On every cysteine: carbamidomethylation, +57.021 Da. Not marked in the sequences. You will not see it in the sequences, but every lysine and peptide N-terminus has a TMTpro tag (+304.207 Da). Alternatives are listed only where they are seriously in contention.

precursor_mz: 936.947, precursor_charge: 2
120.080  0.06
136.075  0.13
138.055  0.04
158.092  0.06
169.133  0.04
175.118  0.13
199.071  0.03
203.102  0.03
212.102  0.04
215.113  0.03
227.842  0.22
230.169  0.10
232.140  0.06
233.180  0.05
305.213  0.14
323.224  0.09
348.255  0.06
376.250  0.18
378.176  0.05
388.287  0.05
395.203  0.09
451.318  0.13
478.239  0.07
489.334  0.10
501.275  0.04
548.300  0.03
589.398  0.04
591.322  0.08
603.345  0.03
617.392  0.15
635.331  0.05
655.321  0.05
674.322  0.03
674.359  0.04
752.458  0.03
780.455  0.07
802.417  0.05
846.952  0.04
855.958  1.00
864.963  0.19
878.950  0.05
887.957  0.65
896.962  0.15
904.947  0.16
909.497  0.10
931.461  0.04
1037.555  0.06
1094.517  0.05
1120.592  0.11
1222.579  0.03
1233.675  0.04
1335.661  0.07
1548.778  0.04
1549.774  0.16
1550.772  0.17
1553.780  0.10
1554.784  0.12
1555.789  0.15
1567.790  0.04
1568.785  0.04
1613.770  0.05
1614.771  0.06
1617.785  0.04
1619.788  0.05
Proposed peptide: ALQYEQT[+79.9663]LM[+15.9949]YGR
Assignment confidence: very strong
Formula: C73[13C]7H127N18[15N]2O27PS; Calculated monoisotopic mass: 1871.8813 Da; Matched intensity: 41%; Protein's organism: Homo sapiens; Order not shown by the fragments: L8-M9
Ion assignments: {"136.075": "immonium Y", "158.092": "y1-NH3", "175.118": "y1", "215.113": "y2-NH3", "232.140": "y2", "305.213": "tag ion", "348.255": "a1", "376.250": "b1", "378.176": "y3-NH3", "395.203": "y3", "478.239": "y4-CH4SO", "489.334": "b2", "589.398": "a3", "591.322": "y5-CH4SO", "617.392": "b3", "655.321": "y5", "752.458": "a4", "780.455": "b4", "887.957": "parent-H3PO4++", "904.947": "parent-CH4SO++", "909.497": "b5", "1037.555": "b6", "1120.592": "b7-H3PO4", "1233.675": "b8-H3PO4"}

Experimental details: Organism of origin: Homo sapiens. Conditions of this sample: method: TMTpro 18-plex, Orbitrap HCD MS2. The digesting enzyme was trypsin. Fragmentation type: HCD.